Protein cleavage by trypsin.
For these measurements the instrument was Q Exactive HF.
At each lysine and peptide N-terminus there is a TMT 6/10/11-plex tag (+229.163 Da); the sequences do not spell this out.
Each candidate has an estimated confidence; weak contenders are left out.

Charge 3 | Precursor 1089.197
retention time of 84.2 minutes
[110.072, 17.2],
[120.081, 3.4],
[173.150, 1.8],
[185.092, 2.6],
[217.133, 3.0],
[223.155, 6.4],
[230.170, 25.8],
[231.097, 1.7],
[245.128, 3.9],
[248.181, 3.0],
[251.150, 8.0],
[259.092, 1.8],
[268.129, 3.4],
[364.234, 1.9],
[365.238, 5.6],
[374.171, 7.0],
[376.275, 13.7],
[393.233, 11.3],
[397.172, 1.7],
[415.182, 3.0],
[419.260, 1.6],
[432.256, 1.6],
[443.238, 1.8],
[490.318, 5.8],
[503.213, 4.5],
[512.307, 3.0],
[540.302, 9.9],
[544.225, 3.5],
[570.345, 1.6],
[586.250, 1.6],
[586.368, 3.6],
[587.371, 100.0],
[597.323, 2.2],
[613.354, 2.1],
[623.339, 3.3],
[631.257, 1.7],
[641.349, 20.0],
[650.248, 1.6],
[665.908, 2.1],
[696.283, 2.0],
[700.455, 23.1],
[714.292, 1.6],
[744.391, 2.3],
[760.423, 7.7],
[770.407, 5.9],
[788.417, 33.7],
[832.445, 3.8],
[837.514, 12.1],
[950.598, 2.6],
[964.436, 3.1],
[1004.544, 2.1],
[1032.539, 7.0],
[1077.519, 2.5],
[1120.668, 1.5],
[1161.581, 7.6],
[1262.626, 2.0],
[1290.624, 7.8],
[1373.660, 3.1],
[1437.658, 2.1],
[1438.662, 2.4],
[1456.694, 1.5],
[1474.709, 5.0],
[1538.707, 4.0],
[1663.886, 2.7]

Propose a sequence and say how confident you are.
1. YFTFPFEEM[Oxidation]TPSTEESM[Oxidation]IHLPNK [99%]

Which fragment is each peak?
587.371 (y3); 788.417 (b4); 230.170 (intact tag); 700.455 (y4); 641.349 (b3); 110.072 (immonium H); 376.275 (y1); 837.514 (y5); 393.233 (b1); 540.302 (b2); 251.150 (int(IH)); 1290.624 (b8); 760.423 (a4); 1161.581 (b7); 1032.539 (b6); 374.171 (int(PFE)); 223.155 (int(IH-CO)); 770.407 (b4-H2O); 490.318 (y2); 365.238 (a1); 1474.709 (b10-CH4SO); 503.213 (int(PFEE)); 1538.707 (b10); 245.128 (int(FP)); 544.225 (int(PSTEE)); 120.081 (immonium F); 623.339 (b3-H2O); 1373.660 (b9-CH4SO); 512.307 (a2); 415.182 (int(PSTE)); 217.133 (int(FP-CO)); 1663.886 (y13-CH4SO); 950.598 (y6); 185.092 (int(PS)); 1438.662 (b9 isotope); 613.354 (a3); 1004.544 (a6); 1437.658 (b9); 1262.626 (a8); 364.234 (int(IHL)); 259.092 (int(EE)); 631.257 (int(PSTEES)); 231.097 (int(TE)); 419.260 (y5(2+)); 570.345 (y3-NH3); 650.248 (int(PFEEM[Oxidation])); 1120.668 (y8-CH4SO)

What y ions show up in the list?
y1, y2, y3, y4, y5 and y6.